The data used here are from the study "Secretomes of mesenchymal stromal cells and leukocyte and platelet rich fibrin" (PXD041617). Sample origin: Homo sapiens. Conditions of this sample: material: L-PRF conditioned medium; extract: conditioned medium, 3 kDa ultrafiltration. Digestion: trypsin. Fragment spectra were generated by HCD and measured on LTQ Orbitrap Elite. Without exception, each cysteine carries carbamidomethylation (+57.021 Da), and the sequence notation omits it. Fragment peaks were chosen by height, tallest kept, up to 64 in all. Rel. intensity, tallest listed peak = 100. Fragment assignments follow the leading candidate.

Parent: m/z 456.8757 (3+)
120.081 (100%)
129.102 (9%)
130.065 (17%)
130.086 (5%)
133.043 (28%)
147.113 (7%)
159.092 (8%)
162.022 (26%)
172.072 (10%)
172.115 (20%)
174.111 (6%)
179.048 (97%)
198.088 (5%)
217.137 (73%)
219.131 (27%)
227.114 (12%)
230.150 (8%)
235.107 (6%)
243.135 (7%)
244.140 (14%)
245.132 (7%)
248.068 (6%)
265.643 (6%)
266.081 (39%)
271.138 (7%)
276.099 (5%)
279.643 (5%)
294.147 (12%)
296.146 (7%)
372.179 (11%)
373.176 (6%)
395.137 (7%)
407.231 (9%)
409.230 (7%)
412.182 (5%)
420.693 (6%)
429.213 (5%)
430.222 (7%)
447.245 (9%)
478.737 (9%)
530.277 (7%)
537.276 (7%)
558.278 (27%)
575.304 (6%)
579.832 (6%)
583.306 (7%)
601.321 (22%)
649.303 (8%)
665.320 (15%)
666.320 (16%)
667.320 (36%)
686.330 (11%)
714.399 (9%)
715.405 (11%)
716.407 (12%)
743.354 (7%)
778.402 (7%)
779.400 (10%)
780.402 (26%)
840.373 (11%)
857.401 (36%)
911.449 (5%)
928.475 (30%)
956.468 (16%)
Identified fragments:
179.048  y1
266.081  y2
244.140  b2
430.222  b3
558.278  b4
279.643  b4^2+
686.330  b5
743.354  b6
372.179  b6^2+
857.401  b7
956.468  b8
478.737  b8^2+
248.068  y2-H2O
395.137  y3-H2O
227.114  b2-NH3
840.373  b7-NH3
420.693  b7-NH3^2+
928.475  a8
172.072  int. GN
235.107  int. FS
271.138  int. GNV
120.081  F immonium
133.043  C(cam) immonium
159.092  W immonium
Assignment: SRWQQGNVFSC
Probability correct: 0.99
Next best: n/a
Modifications: only the fixed ones
Formula: C58H85N19O18S
Monoisotopic mass: 1367.6041 Da
Share of listed intensity explained: 50%
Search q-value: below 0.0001
Neutral mass: 1367.605 Da
Specificity: one end was not made by the enzyme